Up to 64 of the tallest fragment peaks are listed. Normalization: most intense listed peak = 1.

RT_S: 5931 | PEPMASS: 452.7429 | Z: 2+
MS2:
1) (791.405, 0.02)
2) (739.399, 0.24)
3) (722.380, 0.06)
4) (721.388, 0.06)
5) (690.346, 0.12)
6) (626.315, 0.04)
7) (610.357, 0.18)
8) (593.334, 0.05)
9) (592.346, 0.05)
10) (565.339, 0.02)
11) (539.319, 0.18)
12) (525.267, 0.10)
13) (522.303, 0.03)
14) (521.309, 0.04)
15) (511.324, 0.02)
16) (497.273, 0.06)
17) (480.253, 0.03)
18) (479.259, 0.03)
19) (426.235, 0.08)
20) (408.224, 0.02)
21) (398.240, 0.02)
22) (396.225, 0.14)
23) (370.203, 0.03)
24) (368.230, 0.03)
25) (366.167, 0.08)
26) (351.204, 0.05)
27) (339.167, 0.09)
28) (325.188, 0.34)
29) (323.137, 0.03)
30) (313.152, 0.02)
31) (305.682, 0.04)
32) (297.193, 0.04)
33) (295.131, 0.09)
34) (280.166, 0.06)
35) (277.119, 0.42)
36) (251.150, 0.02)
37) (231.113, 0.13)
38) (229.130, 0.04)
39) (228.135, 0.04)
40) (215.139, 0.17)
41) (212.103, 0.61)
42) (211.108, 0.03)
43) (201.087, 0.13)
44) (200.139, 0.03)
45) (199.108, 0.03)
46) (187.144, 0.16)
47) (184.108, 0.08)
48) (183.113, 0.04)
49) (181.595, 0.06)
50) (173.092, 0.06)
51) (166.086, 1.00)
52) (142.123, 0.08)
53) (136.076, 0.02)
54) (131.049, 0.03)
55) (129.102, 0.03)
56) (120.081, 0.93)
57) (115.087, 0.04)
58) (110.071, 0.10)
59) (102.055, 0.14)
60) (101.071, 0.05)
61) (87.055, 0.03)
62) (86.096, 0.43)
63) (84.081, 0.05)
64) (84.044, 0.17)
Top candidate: ITPNLAEF
Probability correct: 0.99
Mods: none; Elemental formula: C42H65N9O13; Monoisotopic mass: 903.4702 Da; Precursor error: +1.2 ppm; Matched intensity: 83%; Bond coverage: 5 of 7; Protein match: Alpha-1-antitrypsin (SERPINA1, P01009); Location: 50-57; Protein's organism: Homo sapiens; Peptide ends: one end was not made by the enzyme; Stretches of unproven order: I1-T2, P3-N4
Assigned peaks:
- imm E-H2O, 84.044
- imm L/I, 86.096
- imm N, 87.055
- imm E, 102.055
- imm F, 120.081
- y1, 166.086
- AE-CO internal, 173.092
- PN-CO internal, 184.108
- a2, 187.144
- TP internal, 199.108
- NL-CO internal, 200.139
- AE internal, 201.087
- PN internal, 212.103
- b2, 215.139
- NL internal, 228.135
- y2-H2O, 277.119
- y2, 295.131
- TPN internal, 313.152
- PNL internal, 325.188
- y3, 366.167
- PNLA internal, 396.225
- a4, 398.240
- b4-H2O, 408.224
- b4, 426.235
- a5, 511.324
- b5-H2O, 521.309
- PNLAE internal, 525.267
- b5, 539.319
- b6-H2O, 592.346
- b6-NH3, 593.334
- b6, 610.357
- y6, 690.346
- b7-H2O, 721.388
- b7-NH3, 722.380
- b7, 739.399

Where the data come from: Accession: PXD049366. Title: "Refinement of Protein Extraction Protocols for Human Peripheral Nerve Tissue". Source organism: Homo sapiens. Cleavage enzyme: trypsin. Fragmentation: HCD; instrument: Orbitrap Eclipse.